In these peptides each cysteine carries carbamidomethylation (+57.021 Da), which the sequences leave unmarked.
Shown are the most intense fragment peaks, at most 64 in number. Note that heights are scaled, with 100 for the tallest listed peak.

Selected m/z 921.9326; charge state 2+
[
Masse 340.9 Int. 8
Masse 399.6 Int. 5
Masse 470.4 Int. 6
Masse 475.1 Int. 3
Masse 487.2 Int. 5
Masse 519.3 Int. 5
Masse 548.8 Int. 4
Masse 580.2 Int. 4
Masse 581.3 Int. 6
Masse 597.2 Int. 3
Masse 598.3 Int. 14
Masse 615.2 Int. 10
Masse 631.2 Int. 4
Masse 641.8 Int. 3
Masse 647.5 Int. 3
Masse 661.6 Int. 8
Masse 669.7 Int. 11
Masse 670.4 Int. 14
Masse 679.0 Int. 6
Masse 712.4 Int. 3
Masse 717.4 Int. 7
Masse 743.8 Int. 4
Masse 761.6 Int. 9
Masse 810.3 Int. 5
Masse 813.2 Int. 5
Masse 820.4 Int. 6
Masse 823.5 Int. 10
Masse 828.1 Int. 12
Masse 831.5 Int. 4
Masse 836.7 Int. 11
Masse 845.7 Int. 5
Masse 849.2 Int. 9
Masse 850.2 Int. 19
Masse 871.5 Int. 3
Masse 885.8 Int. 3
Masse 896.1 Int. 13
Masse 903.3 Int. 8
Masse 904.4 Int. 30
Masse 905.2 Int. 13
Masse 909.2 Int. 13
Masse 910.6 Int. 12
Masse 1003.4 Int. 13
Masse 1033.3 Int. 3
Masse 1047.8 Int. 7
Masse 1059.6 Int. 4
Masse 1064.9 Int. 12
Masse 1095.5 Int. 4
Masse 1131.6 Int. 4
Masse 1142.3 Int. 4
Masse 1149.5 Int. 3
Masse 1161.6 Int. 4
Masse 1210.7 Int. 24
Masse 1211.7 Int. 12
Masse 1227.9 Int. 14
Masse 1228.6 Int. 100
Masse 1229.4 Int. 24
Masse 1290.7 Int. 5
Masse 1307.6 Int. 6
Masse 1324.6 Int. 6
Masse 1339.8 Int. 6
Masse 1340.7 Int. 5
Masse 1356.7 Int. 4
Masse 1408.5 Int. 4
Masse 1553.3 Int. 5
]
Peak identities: 519.3 (y4), 647.5 (y5), 761.6 (y6), 1003.4 (y8), 1131.6 (y9), 1228.6 (y10), 1356.7 (y11), 679.0 (y11²⁺), 487.2 (b4), 615.2 (b5), 712.4 (b6), 1324.6 (b11), 871.5 (y7-H2O), 1210.7 (y10-H2O), 597.2 (b5-H2O), 598.3 (b5-NH3), 1307.6 (b11-NH3), 1408.5 (b12-NH3), 836.7 (y13²⁺ or b14-H2O²⁺), 1211.7 (y10-H2O M+1)
ID: GNWEQPQNQNQTQHK(+6.02) (confidence 0.99)
Modified residues: a heavy SILAC label on K15 | Elemental formula: C70[13C]6H113N27O27 | Calculated monoisotopic mass: 1841.8501 Da | Share of listed intensity explained: 41% | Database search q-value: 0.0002 | Neutral mass: 1841.851 Da | Residues the ladder does not order: G1-E4, N8-Q9, T12-K15

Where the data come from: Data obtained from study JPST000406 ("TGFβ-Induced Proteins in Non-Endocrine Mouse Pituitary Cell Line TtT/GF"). The origin of the sample is Mus musculus. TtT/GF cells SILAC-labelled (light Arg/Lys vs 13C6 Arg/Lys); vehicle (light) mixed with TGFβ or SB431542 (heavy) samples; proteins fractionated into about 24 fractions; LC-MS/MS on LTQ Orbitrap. Conditions of this sample: strain: TtT/GF; material: cultured cells; silac mix: vehicle (light) and SB431542 TGFβ receptor I inhibitor (heavy); fraction: fraction 16. The peptides come from proteins digested with trypsin. Data were collected on LTQ Orbitrap. Fragment m/z values are accurate only to about 0.5.